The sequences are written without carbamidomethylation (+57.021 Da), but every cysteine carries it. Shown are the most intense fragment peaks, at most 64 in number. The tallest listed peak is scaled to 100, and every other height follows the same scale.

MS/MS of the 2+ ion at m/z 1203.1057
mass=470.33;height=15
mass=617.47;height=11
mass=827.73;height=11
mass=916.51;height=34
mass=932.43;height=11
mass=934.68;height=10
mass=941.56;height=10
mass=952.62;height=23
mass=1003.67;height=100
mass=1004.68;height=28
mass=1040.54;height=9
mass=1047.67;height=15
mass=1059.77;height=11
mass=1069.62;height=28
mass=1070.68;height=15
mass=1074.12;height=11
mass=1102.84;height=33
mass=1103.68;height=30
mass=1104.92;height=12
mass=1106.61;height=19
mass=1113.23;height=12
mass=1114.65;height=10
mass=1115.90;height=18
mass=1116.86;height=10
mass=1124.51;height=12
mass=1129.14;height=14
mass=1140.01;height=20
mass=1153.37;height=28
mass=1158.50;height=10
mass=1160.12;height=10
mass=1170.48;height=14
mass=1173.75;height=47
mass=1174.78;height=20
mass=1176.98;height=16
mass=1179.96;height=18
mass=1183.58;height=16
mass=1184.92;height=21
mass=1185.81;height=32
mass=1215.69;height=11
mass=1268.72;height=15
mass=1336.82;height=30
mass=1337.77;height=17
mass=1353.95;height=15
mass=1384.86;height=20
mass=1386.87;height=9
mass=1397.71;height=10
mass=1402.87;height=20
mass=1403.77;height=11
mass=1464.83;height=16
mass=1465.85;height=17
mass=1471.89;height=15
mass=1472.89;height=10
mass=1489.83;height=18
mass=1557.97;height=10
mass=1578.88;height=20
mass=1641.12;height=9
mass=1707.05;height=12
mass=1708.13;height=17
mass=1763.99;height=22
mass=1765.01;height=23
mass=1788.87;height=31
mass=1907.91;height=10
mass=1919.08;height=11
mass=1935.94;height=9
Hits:
#1 GTIQELGQNQYAVSGEIFVVD[Dehydrated]R, 85%
#2 another sequence or form, 15%
Modifications: dehydration on D21
Chemical formula: C106H165N29O35
Calculated monoisotopic mass: 2404.2023 Da
Error: -2.3 ppm
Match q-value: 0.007
Taxon: Homo sapiens
Neutral mass: 2404.197 Da
Residues whose order the peaks leave open: G1-L6, G15-I17, V19-R22
Fragment annotation:
mass=470.33;height=15 [y4]
mass=617.47;height=11 [y5]
mass=827.73;height=11 [unassigned]
mass=916.51;height=34 [y8]
mass=932.43;height=11 [unassigned]
mass=934.68;height=10 [unassigned]
mass=941.56;height=10 [b9]
mass=952.62;height=23 [unassigned]
mass=1003.67;height=100 [y9]
mass=1004.68;height=28 [y9 M+1]
mass=1040.54;height=9 [unassigned]
mass=1047.67;height=15 [unassigned]
mass=1059.77;height=11 [unassigned]
mass=1069.62;height=28 [b10]
mass=1070.68;height=15 [b10 M+1]
mass=1074.12;height=11 [unassigned]
mass=1102.84;height=33 [y10]
mass=1103.68;height=30 [unassigned]
mass=1104.92;height=12 [unassigned]
mass=1106.61;height=19 [unassigned]
mass=1113.23;height=12 [unassigned]
mass=1114.65;height=10 [unassigned]
mass=1115.90;height=18 [unassigned]
mass=1116.86;height=10 [unassigned]
mass=1124.51;height=12 [unassigned]
mass=1129.14;height=14 [unassigned]
mass=1140.01;height=20 [unassigned]
mass=1153.37;height=28 [unassigned]
mass=1158.50;height=10 [unassigned]
mass=1160.12;height=10 [unassigned]
mass=1170.48;height=14 [unassigned]
mass=1173.75;height=47 [y11]
mass=1174.78;height=20 [y11 M+1]
mass=1176.98;height=16 [unassigned]
mass=1179.96;height=18 [unassigned]
mass=1183.58;height=16 [unassigned]
mass=1184.92;height=21 [unassigned]
mass=1185.81;height=32 [unassigned]
mass=1215.69;height=11 [b11-NH3]
mass=1268.72;height=15 [unassigned]
mass=1336.82;height=30 [y12]
mass=1337.77;height=17 [y12 M+1]
mass=1353.95;height=15 [unassigned]
mass=1384.86;height=20 [b13-H2O]
mass=1386.87;height=9 [unassigned]
mass=1397.71;height=10 [unassigned]
mass=1402.87;height=20 [b13]
mass=1403.77;height=11 [b13 M+1]
mass=1464.83;height=16 [y13]
mass=1465.85;height=17 [y13 M+1]
mass=1471.89;height=15 [b14-H2O]
mass=1472.89;height=10 [b14-H2O M+1]
mass=1489.83;height=18 [b14]
mass=1557.97;height=10 [unassigned]
mass=1578.88;height=20 [y14]
mass=1641.12;height=9 [unassigned]
mass=1707.05;height=12 [y15]
mass=1708.13;height=17 [unassigned]
mass=1763.99;height=22 [y16]
mass=1765.01;height=23 [y16 M+1]
mass=1788.87;height=31 [b17]
mass=1907.91;height=10 [unassigned]
mass=1919.08;height=11 [b18-NH3]
mass=1935.94;height=9 [b18]

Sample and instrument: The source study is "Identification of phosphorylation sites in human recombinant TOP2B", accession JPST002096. The sample was sourced from Homo sapiens. The sample: strain: HEK293 (protein source); material: recombinant deubiquitinated TOP2B protein, gel band; method: nano C18 LC-MS/MS, LTQ-Orbitrap Velos Pro, CID top-10. The proteins were cleaved with trypsin. The method of fragmentation was CID. Low-resolution MS/MS; allow 0.5 m/z on fragment masses.